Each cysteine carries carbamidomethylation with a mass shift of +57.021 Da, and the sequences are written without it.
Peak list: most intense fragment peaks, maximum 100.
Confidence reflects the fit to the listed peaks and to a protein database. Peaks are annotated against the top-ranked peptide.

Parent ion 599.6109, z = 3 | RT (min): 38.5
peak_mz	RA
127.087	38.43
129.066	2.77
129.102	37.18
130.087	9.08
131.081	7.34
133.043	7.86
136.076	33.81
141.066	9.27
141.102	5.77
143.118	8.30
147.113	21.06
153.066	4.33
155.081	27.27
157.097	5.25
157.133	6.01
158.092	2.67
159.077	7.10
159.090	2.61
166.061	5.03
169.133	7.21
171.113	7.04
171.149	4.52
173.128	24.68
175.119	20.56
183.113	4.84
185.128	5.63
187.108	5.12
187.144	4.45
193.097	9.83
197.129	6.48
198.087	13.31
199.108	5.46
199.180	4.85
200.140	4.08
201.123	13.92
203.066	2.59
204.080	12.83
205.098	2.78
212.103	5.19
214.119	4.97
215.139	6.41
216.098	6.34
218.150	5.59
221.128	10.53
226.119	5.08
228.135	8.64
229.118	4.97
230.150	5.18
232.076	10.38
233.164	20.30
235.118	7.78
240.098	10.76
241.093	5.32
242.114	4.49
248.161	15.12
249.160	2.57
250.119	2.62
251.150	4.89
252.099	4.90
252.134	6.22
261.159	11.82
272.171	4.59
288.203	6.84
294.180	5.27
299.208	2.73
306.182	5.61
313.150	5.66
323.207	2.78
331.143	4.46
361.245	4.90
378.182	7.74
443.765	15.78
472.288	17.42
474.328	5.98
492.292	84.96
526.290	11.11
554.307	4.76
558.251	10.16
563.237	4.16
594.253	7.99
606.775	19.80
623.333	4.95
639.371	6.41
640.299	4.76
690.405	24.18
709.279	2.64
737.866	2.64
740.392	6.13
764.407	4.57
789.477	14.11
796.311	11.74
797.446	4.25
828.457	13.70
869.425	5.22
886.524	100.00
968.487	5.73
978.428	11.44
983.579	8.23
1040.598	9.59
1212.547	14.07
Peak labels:
129.10: y1-H2O
130.09: y1-NH3
133.04: imm. C(cam)
136.08: imm. Y
147.11: y1
199.11: b2-NH3
200.14: y2-H2O
201.12: y2-NH3
218.15: y2
378.18: y3
594.25: y5
640.30: b6
709.28: y6
796.31: y7
Match: SKGYGFITFSDSECAK
Assignment confidence: 90%
Modified residues: only the fixed ones
Monoisotopic mass: 1795.8087 Da
Mass error: +1.2 ppm
Explained intensity: 16%
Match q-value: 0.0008
Protein match: RNA-binding protein 39 (RBM39, Q14498)
Taxon: Homo sapiens
Neutral mass: 1795.811 Da

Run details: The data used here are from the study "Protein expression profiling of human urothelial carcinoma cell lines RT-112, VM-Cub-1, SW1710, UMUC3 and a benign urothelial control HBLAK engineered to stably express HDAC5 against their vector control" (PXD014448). Sample from Homo sapiens. Digestion was done with trypsin. Acquisition details: instrument Q Exactive, fragmentation HCD.